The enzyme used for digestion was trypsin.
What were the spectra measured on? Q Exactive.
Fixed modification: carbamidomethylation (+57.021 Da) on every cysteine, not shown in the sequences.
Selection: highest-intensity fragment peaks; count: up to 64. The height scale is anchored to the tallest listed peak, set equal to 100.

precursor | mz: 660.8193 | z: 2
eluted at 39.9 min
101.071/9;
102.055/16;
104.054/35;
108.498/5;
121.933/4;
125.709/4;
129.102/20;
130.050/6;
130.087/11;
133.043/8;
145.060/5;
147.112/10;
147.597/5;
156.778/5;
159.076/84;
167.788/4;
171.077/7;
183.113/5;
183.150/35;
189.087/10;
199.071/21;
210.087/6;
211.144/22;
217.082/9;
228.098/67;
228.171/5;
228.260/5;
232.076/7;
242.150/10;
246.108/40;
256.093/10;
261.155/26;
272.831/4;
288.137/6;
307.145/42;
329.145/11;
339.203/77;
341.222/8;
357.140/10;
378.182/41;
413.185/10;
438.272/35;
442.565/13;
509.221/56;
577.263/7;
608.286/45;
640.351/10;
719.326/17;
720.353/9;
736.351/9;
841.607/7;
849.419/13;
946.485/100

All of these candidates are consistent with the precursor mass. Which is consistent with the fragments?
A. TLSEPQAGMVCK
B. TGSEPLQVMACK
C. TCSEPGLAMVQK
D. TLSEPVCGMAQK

B
For the b and y ions, the match counts are 2 for A, 10 for B, 1 for C and 1 for D.

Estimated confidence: firm, 99%
Explained peaks: y1+ at 147.112, y2+ at 307.145, y3+ at 378.182, y4+ at 509.221, y5+ at 608.286, y6+ at 736.351, y7+ at 849.419, y8+ at 946.485, b2+ at 159.076, b3+ at 246.108, y1-H2O+ at 129.102, y1-NH3+ at 130.087, y6-NH3+ at 719.326, b3-H2O+ at 228.098, b4-H2O+ at 357.140, internal-GS at 145.060, internal-PL-CO at 183.150, internal-SE-CO at 189.087, internal-SE-H2O at 199.071, internal-PL at 211.144, internal-SE at 217.082, internal-AC at 232.076, internal-LQ at 242.150, internal-PLQ at 339.203, internal-PLQV at 438.272, internal-PLQVMA at 640.351, imm. Q at 101.071, imm. E at 102.055, imm. M at 104.054, imm. C(cam) at 133.043